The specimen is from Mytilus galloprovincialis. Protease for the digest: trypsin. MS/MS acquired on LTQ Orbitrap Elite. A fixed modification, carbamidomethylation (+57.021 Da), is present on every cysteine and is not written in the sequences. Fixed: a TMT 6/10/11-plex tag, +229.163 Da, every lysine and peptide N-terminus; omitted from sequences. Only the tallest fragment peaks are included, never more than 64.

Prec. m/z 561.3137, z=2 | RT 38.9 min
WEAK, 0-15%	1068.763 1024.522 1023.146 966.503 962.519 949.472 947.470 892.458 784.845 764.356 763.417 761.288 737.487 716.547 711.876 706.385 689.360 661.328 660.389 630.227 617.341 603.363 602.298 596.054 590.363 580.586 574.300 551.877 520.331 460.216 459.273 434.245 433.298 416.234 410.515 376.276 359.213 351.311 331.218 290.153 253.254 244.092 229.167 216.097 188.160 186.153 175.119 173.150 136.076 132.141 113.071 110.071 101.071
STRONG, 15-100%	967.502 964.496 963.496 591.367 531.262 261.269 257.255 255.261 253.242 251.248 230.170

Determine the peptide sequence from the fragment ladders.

The precursor ion at m/z 561.3137 carries charge 2+, so its neutral mass is 1120.613 Da.

y series, read from the C-terminus, starting from water plus a proton (19.018):
y1 376.276: +357.258 = K(+229.16)
y2 433.298: +57.022 = G
y3 520.331: +87.033 = S
y4 591.367: +71.036 = A
y6 763.417: +172.050 = a gap that may be D + G (this step gives no order)
From the last y ion up to MH+: 358.20 = E with the terminal +229.16

The b series goes from the N-terminus, and its starting value is a proton (1.007):
b1 359.213: +358.206 = E with the terminal +229.16
b2 416.234: +57.021 = G
b3 531.262: +115.028 = perhaps D
b4 602.298: +71.036 = A
MH+ minus water minus the last b ion: 501.31 = an unread stretch

These steps get as far as EG<115.028>ASGK, leaving the gaps open.

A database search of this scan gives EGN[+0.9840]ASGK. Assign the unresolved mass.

- N[+0.9840]: calculated 115.027, observed 115.028
Peptide mass: 1120.613 Da (calculated).

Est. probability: 0.99
Fragment annotation: 376.276 is y(1)+; 433.298 is y(2)+; 520.331 is y(3)+; 591.367 is y(4)+; 763.417 is y(6)+; 359.213 is b(1)+; 416.234 is b(2)+; 531.262 is b(3)+; 602.298 is b(4)+; 331.218 is a(1)+; 574.300 is a(4)+; 216.097 is int. ASG; 244.092 is int. GN[+0.9840]A; 230.170 is whole tag